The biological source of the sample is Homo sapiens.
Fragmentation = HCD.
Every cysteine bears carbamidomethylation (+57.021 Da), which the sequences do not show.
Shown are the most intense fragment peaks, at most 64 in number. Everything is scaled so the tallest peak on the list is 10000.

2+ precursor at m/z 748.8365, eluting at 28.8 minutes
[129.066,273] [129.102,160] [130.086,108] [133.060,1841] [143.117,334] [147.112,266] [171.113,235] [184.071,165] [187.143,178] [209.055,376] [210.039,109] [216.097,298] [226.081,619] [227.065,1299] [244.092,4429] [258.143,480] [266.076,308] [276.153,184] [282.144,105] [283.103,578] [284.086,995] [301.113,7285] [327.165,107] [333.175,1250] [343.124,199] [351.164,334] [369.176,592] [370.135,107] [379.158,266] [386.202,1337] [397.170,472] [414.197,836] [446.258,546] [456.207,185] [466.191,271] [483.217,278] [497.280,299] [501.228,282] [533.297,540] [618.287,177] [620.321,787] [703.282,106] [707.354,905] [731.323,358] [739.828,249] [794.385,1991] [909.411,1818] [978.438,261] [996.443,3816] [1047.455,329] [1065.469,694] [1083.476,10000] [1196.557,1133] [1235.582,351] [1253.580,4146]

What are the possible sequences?
DQGLSSDSSSSLGEK
Probability correct: 99%

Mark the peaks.
y1-H2O = 129.102; y1-NH3 = 130.086; internal GL-CO = 143.117; y1 = 147.112; internal GL = 171.113; a2 = 216.097; b2-H2O = 226.081; b2-NH3 = 227.065; b2 = 244.092; y2-H2O = 258.143; y2 = 276.153; b3-H2O = 283.103; b3-NH3 = 284.086; b3 = 301.113; y3 = 333.175; a4 = 386.202; b4-NH3 = 397.170; b4 = 414.197; y4 = 446.258; b5-H2O = 483.217; b5 = 501.228; y13-H2O^2 = 618.287; y6 = 620.321; b7 = 703.282; y7 = 707.354; precursor-H2O^2 = 739.828; y8 = 794.385; y9 = 909.411; y10-H2O = 978.438; y10 = 996.443; y11-H2O = 1065.469; y11 = 1083.476; y12 = 1196.557; y13 = 1253.580

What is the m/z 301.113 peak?
For m/z 301.113, the assignment is b3: the first 3 residues (DQG), charge 1+.